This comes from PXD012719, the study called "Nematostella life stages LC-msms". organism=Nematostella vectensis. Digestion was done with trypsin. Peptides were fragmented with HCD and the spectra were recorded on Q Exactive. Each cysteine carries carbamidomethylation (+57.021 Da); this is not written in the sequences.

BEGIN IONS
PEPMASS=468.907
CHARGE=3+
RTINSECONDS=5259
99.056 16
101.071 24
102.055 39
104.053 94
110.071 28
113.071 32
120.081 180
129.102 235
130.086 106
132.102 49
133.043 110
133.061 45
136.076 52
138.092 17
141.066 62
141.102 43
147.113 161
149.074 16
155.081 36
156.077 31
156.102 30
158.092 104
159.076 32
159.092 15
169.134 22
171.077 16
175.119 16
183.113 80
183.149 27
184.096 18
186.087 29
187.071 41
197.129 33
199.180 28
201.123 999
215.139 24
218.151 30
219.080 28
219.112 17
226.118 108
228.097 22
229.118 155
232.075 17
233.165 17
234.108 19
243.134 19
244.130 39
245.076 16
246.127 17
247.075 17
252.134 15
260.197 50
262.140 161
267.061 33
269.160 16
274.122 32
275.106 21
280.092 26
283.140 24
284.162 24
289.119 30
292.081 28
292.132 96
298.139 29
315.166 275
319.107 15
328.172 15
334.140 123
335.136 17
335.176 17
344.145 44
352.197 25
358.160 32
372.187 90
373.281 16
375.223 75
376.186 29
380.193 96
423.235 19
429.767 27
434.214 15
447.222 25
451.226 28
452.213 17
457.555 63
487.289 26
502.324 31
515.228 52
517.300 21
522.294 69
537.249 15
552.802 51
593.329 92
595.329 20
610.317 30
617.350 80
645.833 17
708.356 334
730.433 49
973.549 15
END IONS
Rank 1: NADMDKIDELLK (prob. 90%)
Theoretical neutral mass: 1403.6966 Da; Cleavage: one end was not made by the enzyme
Peak labels: 102.055 is imm(E), 104.053 is imm(M), 129.102 is y1-H2O+, 130.086 is y1-NH3+, 147.113 is y1+, 158.092 is a2+, 186.087 is b2+, 260.197 is y2+, 373.281 is y3+, 429.767 is y7++, 502.324 is y4+, 552.802 is y9++, 610.317 is y10++, 617.350 is y5+, 645.833 is y11++, 730.433 is y6+, 973.549 is y8+